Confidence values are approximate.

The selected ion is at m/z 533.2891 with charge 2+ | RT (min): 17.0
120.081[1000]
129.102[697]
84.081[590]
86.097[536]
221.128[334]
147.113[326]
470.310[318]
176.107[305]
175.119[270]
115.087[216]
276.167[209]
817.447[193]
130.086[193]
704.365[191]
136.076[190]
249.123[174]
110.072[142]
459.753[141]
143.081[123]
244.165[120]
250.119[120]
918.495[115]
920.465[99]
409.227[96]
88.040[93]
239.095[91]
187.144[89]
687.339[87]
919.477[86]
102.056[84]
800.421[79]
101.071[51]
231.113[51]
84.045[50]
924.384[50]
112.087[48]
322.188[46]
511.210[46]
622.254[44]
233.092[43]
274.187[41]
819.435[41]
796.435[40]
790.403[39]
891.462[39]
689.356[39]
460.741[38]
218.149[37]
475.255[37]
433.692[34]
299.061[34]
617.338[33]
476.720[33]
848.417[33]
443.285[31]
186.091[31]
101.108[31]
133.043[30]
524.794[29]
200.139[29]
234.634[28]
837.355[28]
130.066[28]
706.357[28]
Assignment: FTISRENAK
ID confidence: 99%
PTMs: none
Elemental formula: C46H76N14O15
Calculated monoisotopic mass: 1064.5615 Da
Bond coverage: 6 of 8
From protein: Immunoglobulin heavy variable 3-13 (IGHV3-13, P01766)
Protein positions: 86-94
Organism: Homo sapiens
Observed mass: 1064.564 Da
Ions assigned: 84.045 = immonium E-H2O | 84.081 = immonium K-NH3 | 86.097 = immonium L/I | 101.108 = immonium K | 102.056 = immonium E | 112.087 = immonium R-NH3 | 120.081 = immonium F | 129.102 = y1-H2O+ | 130.086 = y1-NH3+ | 147.113 = y1+ | 200.139 = y2-H2O+ | 218.149 = y2+ | 221.128 = a2+ | 231.113 = b2-H2O+ | 249.123 = b2+ | 409.227 = y7++ | 459.753 = y8++ | 617.338 = y5+ | 687.339 = y6-NH3+ | 704.365 = y6+ | 800.421 = y7-NH3+ | 817.447 = y7+ | 848.417 = b7+ | 891.462 = a8+ | 918.495 = y8+ | 919.477 = b8+

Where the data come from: Origin (species): Homo sapiens. The sample: material: lung tissue; clinical group: lung squamous cell carcinoma tumor; method: label-free LC-MS/MS, Q Exactive, basic reversed-phase fractionation; fraction: bRPLC fraction 08. Proteins were subjected to digestion with trypsin. The technique used to fragment the peptides was HCD.